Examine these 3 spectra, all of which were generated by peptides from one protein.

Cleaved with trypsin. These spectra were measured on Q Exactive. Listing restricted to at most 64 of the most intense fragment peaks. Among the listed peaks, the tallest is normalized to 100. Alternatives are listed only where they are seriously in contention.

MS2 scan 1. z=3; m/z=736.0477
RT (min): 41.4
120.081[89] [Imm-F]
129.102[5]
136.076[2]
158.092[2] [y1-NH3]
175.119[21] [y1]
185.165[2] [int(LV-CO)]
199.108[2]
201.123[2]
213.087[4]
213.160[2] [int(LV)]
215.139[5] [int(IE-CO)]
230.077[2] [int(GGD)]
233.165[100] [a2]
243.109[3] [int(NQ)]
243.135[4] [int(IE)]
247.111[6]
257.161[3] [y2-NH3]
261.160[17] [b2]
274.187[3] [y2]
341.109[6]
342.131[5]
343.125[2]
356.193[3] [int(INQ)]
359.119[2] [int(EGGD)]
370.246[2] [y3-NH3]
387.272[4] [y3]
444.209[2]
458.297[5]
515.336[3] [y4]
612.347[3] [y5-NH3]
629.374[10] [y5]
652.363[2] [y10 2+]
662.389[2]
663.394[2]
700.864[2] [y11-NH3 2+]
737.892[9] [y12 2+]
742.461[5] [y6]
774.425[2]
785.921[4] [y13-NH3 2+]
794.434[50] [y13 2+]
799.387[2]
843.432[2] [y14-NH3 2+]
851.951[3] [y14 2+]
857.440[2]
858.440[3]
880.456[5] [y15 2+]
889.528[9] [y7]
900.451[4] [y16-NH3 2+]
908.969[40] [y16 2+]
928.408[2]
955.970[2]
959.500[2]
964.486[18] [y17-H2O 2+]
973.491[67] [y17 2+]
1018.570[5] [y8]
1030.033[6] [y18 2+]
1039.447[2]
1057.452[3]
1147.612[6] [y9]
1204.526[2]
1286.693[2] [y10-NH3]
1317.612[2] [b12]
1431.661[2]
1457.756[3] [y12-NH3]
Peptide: FIEGGDLGNREEFINQLVR, confident

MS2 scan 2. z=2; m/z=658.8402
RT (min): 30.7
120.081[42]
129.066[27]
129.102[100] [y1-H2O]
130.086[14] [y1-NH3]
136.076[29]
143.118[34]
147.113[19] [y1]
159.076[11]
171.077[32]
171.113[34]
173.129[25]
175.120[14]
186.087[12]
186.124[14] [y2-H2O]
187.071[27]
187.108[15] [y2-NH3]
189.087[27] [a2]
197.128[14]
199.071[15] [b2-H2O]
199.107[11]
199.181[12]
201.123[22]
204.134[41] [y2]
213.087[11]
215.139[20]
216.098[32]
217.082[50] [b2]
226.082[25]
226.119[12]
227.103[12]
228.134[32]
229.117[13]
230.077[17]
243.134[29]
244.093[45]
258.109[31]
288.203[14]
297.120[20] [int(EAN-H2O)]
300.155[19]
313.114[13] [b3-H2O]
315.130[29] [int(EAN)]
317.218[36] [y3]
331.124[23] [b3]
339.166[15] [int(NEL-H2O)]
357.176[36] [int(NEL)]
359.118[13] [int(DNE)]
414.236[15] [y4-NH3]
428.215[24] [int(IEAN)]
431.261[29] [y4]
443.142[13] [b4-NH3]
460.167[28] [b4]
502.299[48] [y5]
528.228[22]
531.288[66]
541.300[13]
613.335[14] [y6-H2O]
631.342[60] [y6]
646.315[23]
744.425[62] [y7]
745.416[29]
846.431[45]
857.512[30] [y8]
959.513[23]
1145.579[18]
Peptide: TDNELIEANLGK, confident

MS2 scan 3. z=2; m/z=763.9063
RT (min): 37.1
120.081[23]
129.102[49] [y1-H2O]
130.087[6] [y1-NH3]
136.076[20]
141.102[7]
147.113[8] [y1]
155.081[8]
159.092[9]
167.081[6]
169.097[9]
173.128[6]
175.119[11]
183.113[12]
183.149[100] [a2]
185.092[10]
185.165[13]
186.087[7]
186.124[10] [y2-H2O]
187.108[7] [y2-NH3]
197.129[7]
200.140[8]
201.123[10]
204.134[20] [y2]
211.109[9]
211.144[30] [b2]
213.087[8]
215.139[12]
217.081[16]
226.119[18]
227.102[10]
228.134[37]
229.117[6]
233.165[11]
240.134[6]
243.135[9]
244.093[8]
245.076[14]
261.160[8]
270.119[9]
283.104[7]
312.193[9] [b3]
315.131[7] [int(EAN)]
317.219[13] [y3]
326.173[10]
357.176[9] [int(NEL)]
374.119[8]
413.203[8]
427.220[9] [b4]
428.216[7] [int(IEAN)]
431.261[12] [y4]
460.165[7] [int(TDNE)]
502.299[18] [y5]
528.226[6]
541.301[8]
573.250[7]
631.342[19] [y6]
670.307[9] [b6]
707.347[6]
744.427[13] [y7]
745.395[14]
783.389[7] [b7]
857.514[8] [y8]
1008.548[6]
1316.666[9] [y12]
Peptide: PITDNELIEANLGK, confident

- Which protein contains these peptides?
  60S ribosomal protein (AA0117_g6745, A0A177D905, Alternaria alternata).

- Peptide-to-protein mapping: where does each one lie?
  PITDNELIEANLGK (168-181), TDNELIEANLGK (170-181), FIEGGDLGNREEFINQLVR (228-246).

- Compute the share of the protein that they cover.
  They cover 33 of 249 residues (13%).